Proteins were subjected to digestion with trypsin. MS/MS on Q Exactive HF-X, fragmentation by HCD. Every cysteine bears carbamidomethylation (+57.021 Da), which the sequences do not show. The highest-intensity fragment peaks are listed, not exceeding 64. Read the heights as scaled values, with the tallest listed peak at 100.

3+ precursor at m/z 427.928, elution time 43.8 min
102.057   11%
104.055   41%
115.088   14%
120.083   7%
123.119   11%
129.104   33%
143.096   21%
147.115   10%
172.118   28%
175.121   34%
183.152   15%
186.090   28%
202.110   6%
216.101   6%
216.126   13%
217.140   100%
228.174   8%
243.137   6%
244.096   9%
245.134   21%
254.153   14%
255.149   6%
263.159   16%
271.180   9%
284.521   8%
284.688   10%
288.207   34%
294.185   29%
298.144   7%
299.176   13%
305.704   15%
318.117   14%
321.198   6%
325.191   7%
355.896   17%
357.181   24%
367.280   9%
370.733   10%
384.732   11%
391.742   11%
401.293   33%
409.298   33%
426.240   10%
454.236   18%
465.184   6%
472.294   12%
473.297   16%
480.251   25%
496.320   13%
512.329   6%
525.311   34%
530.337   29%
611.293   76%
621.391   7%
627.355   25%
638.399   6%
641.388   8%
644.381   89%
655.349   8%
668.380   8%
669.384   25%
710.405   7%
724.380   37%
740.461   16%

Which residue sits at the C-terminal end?
The residue is arginine (R).

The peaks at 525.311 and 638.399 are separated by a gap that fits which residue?
The difference is 113.088, which corresponds to leucine or isoleucine (L/I), residue mass 113.084.

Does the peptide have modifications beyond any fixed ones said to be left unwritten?
No reportable modification.

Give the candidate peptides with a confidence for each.
VKAEPINELLR
Chance of being right: 99%
Alternatives: none

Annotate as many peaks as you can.
102.057 imm E; 175.121 y1; 228.174 b2; 254.153 b5-H2O^2; 263.159 b5^2; 271.180 y2-NH3; 288.207 y2; 298.144 int. AEP; 325.191 int. PIN; 357.181 int. INE; 401.293 y3; 426.240 int. KAEP; 454.236 int. EPIN; 512.329 y4-H2O; 525.311 b5; 530.337 y4; 627.355 y5-NH3; 638.399 b6; 641.388 precursor^2; 644.381 y5